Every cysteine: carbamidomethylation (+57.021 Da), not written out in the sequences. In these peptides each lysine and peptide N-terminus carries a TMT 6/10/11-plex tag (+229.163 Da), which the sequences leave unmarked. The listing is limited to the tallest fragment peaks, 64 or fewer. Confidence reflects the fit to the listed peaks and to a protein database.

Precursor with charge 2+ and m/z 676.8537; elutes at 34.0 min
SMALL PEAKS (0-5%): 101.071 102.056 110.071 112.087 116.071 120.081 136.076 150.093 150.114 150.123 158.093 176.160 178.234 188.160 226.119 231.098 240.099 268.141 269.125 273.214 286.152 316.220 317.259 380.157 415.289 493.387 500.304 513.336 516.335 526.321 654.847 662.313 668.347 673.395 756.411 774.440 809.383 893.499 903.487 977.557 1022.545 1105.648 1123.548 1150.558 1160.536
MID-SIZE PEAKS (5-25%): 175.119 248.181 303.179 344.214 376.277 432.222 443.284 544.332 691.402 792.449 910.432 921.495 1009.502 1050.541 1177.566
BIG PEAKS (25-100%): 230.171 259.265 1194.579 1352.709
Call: NVTFTEEQR
Confidence in the match: very strong
Alternatives: none in contention
Modifications: only the fixed ones; Formula: C55[13C]4H94N15[15N]O20; Share of listed intensity explained: 46%; Bonds covered: 8 of 8; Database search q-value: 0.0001; Protein match: DNA-directed RNA polymerase subunit beta' (rpoC, P37871); Order not shown by the fragments: none
Fragment matches: {"1352.709": "prec", "230.171": "cleaved tag", "303.179": "y2", "344.214": "b1", "544.332": "b3", "175.119": "y1", "691.402": "b4", "443.284": "b2", "910.432": "y7", "921.495": "b6", "792.449": "b5", "432.222": "y3", "1050.541": "b7", "1009.502": "y8", "415.289": "a2", "286.152": "y2-NH3", "316.220": "a1", "809.383": "y6", "158.093": "y1-NH3", "774.440": "b5-H2O", "673.395": "b4-H2O", "526.321": "b3-H2O", "102.056": "immonium E", "668.347": "prec-NH3 2+", "662.313": "y5", "903.487": "b6-H2O", "120.081": "immonium F", "1022.545": "a7", "101.071": "immonium Q", "516.335": "a3", "893.499": "a6", "112.087": "immonium R-NH3"}

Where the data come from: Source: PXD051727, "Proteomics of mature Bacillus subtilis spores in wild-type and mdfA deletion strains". The biological source of the sample is Bacillus subtilis PY79. The sample: strain: PY79; material: mature spores; extract: high pH reversed-phase peptide fraction; fraction: 6. Digestion protease: trypsin. Mass spectrometer used: Orbitrap Fusion.